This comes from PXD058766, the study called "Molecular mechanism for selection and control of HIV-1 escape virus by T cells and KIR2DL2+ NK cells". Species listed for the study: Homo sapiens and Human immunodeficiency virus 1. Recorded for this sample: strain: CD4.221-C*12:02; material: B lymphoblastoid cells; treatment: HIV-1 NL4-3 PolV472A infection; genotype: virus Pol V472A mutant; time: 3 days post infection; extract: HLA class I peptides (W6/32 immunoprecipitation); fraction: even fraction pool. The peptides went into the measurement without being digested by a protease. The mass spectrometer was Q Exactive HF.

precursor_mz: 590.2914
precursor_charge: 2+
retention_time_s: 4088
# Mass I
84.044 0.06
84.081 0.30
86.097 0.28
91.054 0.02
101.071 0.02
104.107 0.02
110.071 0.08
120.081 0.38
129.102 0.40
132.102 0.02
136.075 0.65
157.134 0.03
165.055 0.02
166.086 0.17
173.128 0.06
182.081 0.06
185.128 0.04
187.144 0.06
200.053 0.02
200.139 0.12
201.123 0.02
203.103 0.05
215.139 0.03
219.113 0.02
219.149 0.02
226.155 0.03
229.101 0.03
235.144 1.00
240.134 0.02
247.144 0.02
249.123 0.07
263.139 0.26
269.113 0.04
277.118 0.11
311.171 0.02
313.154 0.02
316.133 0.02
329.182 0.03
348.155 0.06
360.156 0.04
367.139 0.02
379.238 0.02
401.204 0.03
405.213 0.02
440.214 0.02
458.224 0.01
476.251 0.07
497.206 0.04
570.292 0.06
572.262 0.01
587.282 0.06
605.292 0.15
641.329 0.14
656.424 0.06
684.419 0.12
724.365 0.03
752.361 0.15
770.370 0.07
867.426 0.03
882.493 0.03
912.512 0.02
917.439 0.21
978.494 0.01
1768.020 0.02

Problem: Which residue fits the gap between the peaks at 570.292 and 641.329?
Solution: The difference is 71.037, which corresponds to alanine (A), residue mass 71.037.

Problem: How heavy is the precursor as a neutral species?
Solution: 1178.568 Da, obtained as 2 × (m/z − 1.00728).

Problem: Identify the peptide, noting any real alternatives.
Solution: {"YVFEAKEFF": 0.99}

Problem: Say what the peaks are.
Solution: 84.044 = imm E-H2O | 84.081 = imm K-NH3 | 120.081 = imm F | 136.075 = imm Y | 166.086 = y1 | 200.139 = internal AK | 219.149 = internal VF-CO | 235.144 = a2 | 247.144 = internal VF | 249.123 = internal FE-CO | 263.139 = b2 | 277.118 = internal FE | 311.171 = internal EAK-H2O | 313.154 = y2 | 329.182 = internal EAK | 348.155 = internal FEA | 405.213 = internal KEF | 458.224 = internal EAKE | 476.251 = internal FEAK | 570.292 = y4 | 641.329 = y5 | 752.361 = y6-H2O | 770.370 = y6 | 867.426 = b7 | 917.439 = y7

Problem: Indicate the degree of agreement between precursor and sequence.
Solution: The error is +2.9 ppm relative to the theoretical m/z of 590.2897.

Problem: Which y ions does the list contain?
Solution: y1, y2, y4, y5, y6 and y7.